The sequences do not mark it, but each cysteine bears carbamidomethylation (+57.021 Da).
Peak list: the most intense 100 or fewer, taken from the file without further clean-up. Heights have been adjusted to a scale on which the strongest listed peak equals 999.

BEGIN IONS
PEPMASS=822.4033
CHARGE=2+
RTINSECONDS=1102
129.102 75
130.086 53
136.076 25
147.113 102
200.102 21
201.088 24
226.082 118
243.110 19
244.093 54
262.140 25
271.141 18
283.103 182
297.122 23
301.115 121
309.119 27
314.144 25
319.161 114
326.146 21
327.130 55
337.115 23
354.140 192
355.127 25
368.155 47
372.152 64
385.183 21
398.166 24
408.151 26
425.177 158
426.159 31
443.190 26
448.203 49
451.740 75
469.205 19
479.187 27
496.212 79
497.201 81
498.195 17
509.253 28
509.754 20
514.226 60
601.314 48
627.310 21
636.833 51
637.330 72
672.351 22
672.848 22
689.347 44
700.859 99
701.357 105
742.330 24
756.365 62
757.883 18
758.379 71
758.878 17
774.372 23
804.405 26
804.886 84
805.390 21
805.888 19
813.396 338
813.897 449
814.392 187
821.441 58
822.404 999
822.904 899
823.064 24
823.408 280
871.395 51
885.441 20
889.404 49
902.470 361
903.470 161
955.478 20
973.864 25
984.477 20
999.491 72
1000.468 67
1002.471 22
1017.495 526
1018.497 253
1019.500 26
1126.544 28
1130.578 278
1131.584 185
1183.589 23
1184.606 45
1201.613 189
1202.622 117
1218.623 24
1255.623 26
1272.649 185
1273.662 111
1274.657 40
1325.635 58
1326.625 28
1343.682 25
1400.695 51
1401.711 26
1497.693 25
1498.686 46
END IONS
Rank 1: ENGAAALDGRLQEGDK (0.99)
Modifications: none
Molecular formula: C66H110N22O27
Protein match: Synaptojanin-2-binding protein (SYNJ2BP, P57105)
Protein positions: 49-64
Protein's organism: Homo sapiens
Residues the ladder does not order: G9-R10, L11-Q12
Explained peaks: 822.404 prec 2+, 822.904 prec 2+ M+1, 1017.495 y(9), 813.897 prec-NH3 2+, 902.470 y(8), 813.396 prec-H2O 2+, 823.408 prec 2+ M+2, 1130.578 y(10), 1018.497 y(9) M+1, 354.140 b(4)-H2O, 1201.613 y(11), 814.392 prec-NH3 2+ M+1, 1131.584 y(10) M+1, 1272.649 y(12), 283.103 b(3)-H2O, 903.470 y(8) M+1, 425.177 b(5)-H2O, 301.115 b(3), 226.082 b(2)-H2O, 1202.622 y(11) M+1, 319.161 y(3), 1273.662 y(12) M+1, 701.357 y(14) 2+ M+1, 147.113 y(1), 700.859 y(14) 2+, 497.201 b(6)-NH3, 496.212 b(6)-H2O, 129.102 y(1)-H2O, 451.740 y(8) 2+, 637.330 y(12) 2+ M+1, 999.491 y(9)-H2O, 1000.468 y(9)-NH3, 372.152 b(4), 514.226 b(6), 1325.635 b(13), 244.093 b(2), 130.086 y(1)-NH3, 636.833 y(12) 2+, 448.203 y(4), 601.314 y(11) 2+, 1184.606 y(11)-NH3, 689.347 y(6), 1274.657 y(12) M+2, 426.159 b(5)-NH3, 509.253 y(9) 2+, 1019.500 y(9) M+2, 443.190 b(5), 1255.623 y(12)-NH3, 355.127 b(4)-NH3, 1497.693 b(15), 314.144 NGAA internal, 262.140 y(2), 1343.682 y(13), 742.330 b(8), 672.848 y(13) 2+ M+1, 672.351 y(13) 2+, 200.102 GAA internal, 627.310 b(7), 509.754 y(9) 2+ M+1, 885.441 y(8)-NH3, 243.110 NGA internal, 757.883 y(15) 2+, 271.141 GAAA internal

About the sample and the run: The sample derives from Homo sapiens. Conditions of this sample: method: Q Exactive, LC-MS/MS. The digest was prepared with trypsin. Fragmentation was carried out by HCD.